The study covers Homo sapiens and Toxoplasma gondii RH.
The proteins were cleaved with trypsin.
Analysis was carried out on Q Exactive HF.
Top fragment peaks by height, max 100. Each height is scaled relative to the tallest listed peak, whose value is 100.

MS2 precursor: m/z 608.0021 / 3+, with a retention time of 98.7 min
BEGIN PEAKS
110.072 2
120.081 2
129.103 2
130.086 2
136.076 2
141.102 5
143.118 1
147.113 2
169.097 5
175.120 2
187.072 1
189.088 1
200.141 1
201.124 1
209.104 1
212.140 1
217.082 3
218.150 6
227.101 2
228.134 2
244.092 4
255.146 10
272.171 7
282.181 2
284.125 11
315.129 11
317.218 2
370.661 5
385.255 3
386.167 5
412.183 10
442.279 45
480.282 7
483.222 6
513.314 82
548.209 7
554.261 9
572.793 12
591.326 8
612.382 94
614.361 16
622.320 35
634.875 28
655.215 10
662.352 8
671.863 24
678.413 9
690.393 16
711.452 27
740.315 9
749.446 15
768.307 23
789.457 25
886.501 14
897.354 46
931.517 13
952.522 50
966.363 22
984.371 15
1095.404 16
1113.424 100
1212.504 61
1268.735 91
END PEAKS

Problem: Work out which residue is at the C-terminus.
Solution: Lysine, i.e. K.

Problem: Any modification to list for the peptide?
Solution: No, none.

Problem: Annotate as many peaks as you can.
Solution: 110.07 imm. H; 129.10 y1-18; 130.09 y1-17; 136.08 imm. Y; 141.10 a2; 147.11 y1; 169.10 b2; 200.14 y2-18; 201.12 y2-17; 218.15 y2; 282.18 internal PAL; 284.13 b3; 315.13 internal ADQ; 317.22 y3; 386.17 internal ADQA; 412.18 b4; 480.28 y4; 483.22 b5; 554.26 b6; 572.79 b12^2; 591.33 internal PALTHA; 622.32 b13^2; 634.88 y12^2; 671.86 b14^2; 678.41 y6; 749.45 y7; 1268.74 y12

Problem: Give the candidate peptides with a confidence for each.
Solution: PADQAAPALTHAVVYVAK, probability 99%

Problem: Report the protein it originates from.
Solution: leucine--tRNA ligase (TGVEG_292080, V4ZJI5, Toxoplasma gondii), residues 1111 to 1128 (other genes whose proteins hold it: 1).

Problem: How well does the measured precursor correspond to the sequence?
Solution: With a calculated m/z of 608.0001, the error comes to +3.3 ppm.

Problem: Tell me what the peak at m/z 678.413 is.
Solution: m/z 678.413 is labelled y6, which refers to the last 6 residues (VVYVAK), charge 1+.